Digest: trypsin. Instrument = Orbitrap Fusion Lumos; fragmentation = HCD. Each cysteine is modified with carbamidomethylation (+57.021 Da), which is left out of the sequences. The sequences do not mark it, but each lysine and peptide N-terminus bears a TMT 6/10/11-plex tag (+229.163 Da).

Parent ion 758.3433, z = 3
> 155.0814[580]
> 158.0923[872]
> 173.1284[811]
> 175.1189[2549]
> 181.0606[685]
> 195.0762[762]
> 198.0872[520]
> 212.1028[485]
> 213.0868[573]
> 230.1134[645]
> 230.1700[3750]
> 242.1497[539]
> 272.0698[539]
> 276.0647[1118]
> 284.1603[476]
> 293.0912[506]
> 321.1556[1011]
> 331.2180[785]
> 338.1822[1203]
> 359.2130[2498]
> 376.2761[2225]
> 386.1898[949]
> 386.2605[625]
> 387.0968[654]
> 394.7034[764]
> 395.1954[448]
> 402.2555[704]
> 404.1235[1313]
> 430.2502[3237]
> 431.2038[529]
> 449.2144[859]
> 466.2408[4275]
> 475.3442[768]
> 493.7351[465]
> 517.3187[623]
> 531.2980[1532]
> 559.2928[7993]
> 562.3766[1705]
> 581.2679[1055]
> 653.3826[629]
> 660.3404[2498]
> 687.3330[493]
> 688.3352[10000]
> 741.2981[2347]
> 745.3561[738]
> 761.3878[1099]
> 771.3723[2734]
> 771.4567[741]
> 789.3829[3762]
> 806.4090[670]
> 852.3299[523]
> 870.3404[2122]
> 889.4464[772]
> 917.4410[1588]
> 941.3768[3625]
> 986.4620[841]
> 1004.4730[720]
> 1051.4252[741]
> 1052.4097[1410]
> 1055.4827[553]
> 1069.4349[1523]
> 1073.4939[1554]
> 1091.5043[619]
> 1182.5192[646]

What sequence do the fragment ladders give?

The precursor at m/z 758.3433, charge 3+, has a neutral mass of 2272.008 Da.

y-ion series, C-terminus onward, starting at 19.018 (water plus a proton):
y1 175.1189: +156.1011 = R
y2 338.1822: +163.0633 = Y
y3 466.2408: +128.0586 = Q
y4 581.2679: +115.0271 = D
y5 741.2981: +160.0302 = C(+57.02)
y6 870.3404: +129.0423 = E
y7 941.3768: +71.0364 = A
y8 1069.4349: +128.0581 = Q
y9 1182.5192: +113.0843 = L/I
Step from the final y ion to the whole peptide (MH+): 1090.50 = unidentified residues

b-ion series, N-terminus onward, starting at 1.007 (a proton):
b1 359.2130: +358.2057 = E with the terminal +229.16
b2 430.2502: +71.0372 = A
b3 559.2928: +129.0426 = E
b4 688.3352: +129.0424 = E
b5 789.3829: +101.0477 = T
b6 917.4410: +128.0581 = Q
b7 1004.4730: +87.0320 = S
b8 1091.5043: +87.0313 = S

Sequence matched: EAEETQSSLQAECDQYR (theoretical mass 2272.012 Da). The mass differences alone cannot distinguish L from I.

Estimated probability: 99%
Annotated peaks:
688.3352	b4
559.2928	b3
466.2408	y3
789.3829	b5
230.1700	tag ion
941.3768	y7
430.2502	b2
771.3723	b5-H2O
175.1189	y1
359.2130	b1
660.3404	a4
741.2981	y5
870.3404	y6
917.4410	b6
1073.4939	b8-H2O
531.2980	a3
1069.4349	y8
1052.4097	y8-NH3
404.1235	internal-CDQ
338.1822	y2
276.0647	internal-CD
761.3878	a5
581.2679	y4
321.1556	y2-NH3
158.0923	y1-NH3
449.2144	y3-NH3
986.4620	b7-H2O
331.2180	a1
889.4464	a6
1051.4252	y8-H2O
1004.4730	b7
402.2555	a2
1182.5192	y9
230.1134	internal-TQ
1091.5043	b8
242.1497	internal-LQ
852.3299	y6-H2O
212.1028	internal-TQ-H2O